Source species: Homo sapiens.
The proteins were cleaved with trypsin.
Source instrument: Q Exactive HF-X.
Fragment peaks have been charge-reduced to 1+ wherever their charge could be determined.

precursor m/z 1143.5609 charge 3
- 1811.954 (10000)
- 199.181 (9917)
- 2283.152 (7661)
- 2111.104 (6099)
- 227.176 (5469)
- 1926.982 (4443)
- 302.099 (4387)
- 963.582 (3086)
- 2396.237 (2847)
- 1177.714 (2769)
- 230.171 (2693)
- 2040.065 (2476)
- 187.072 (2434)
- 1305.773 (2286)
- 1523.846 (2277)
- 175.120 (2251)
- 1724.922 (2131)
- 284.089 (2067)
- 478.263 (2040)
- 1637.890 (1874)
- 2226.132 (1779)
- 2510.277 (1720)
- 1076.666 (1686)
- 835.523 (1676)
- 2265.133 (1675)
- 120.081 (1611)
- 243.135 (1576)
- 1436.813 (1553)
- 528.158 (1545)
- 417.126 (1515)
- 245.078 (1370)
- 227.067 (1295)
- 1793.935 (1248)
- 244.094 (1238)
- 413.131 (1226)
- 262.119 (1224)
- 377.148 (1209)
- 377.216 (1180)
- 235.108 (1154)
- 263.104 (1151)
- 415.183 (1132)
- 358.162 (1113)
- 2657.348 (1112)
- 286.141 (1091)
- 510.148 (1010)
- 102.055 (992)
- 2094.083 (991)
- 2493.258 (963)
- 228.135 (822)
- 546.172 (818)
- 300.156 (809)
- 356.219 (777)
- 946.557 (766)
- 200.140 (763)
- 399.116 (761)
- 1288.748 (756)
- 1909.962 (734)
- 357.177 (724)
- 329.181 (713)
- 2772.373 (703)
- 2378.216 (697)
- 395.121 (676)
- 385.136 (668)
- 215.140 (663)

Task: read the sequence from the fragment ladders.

Taking the precursor at m/z 1143.5609 with its charge of 3+, we get a neutral mass of 3427.661 Da.

In the y series, reading runs from the C-terminus and begins at water plus a proton (19.018):
y1 175.120: +156.102 = R
y3 377.216: +202.096 = perhaps A + M, or T + T (order unknown)
y4 478.263: +101.047 = T
y5 835.523: +357.260 = K(+229.16)
y6 963.582: +128.059 = Q
y7 1076.666: +113.084 = L/I
y8 1177.714: +101.048 = T
y9 1305.773: +128.059 = Q
y10 1436.813: +131.040 = M
y11 1523.846: +87.033 = S
y12 1637.890: +114.044 = N
y13 1724.922: +87.032 = S
y14 1811.954: +87.032 = S
y15 1926.982: +115.028 = D
y16 2040.065: +113.083 = L/I
y17 2111.104: +71.039 = A
y18 2226.132: +115.028 = D
y19 2283.152: +57.020 = G
y20 2396.237: +113.085 = L/I
y21 2510.277: +114.040 = N
y22 2657.348: +147.071 = F
y23 2772.373: +115.025 = D
MH+ minus the last y ion: 656.30 = a stretch that the mass alone does not identify

Take a proton (1.007) as the start and read the b series from the N-terminus:
b2 227.176: +226.169 = perhaps L/I + L/I
b3 356.219: +129.043 = E

Across the two ladders, b 356.219 to the complement of y 2772.373: 301.08 = a stretch that the mass alone does not identify

That gives <gap 226.169>E<gap 301.08>DFNLGDALDSSNSMQTLQK[+229.1629]T<gap 202.096>R; these steps do not settle the rest. Read L as L or I.

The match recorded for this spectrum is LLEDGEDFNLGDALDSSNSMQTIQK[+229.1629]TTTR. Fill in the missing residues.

LL weighs 226.168, for the gap of 226.169.
DGE weighs 301.091, for the gap of 301.08.
TT weighs 202.095, for the gap of 202.096.
Its calculated mass is 3427.662 Da, and the precursor gives 3427.661.

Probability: 99%
Fragment matches: 175.120 -> y1, 377.216 -> y3, 478.263 -> y4, 835.523 -> y5, 963.582 -> y6, 1076.666 -> y7, 1177.714 -> y8, 1305.773 -> y9, 1436.813 -> y10, 1523.846 -> y11, 1637.890 -> y12, 1724.922 -> y13, 1811.954 -> y14, 1926.982 -> y15, 2040.065 -> y16, 2111.104 -> y17, 2226.132 -> y18, 2283.152 -> y19, 2396.237 -> y20, 2510.277 -> y21, 2657.348 -> y22, 2772.373 -> y23, 227.176 -> b2, 356.219 -> b3, 946.557 -> y6-NH3, 1288.748 -> y9-NH3, 1793.935 -> y14-H2O, 1909.962 -> y15-NH3, 2094.083 -> y17-NH3, 2265.133 -> y19-H2O, 2378.216 -> y20-H2O, 2493.258 -> y21-NH3, 199.181 -> a2, 187.072 -> internal GE, 200.140 -> internal NL-CO, 215.140 -> internal TI, 227.067 -> internal ED-H2O, 228.135 -> internal NL, 235.108 -> internal DF-CO, 243.135 -> internal LE, 244.094 -> internal GDA, 245.078 -> internal ED, 262.119 -> internal FN, 263.104 -> internal DF, 284.089 -> internal EDG-H2O, 286.141 -> internal LGD, 300.156 -> internal DAL, 302.099 -> internal EDG, 357.177 -> internal LGDA, 358.162 -> internal LED, 377.148 -> internal DFN, 415.183 -> internal LEDG, 417.126 -> internal DGED, 102.055 -> Imm-E, 120.081 -> Imm-F, 230.171 -> whole tag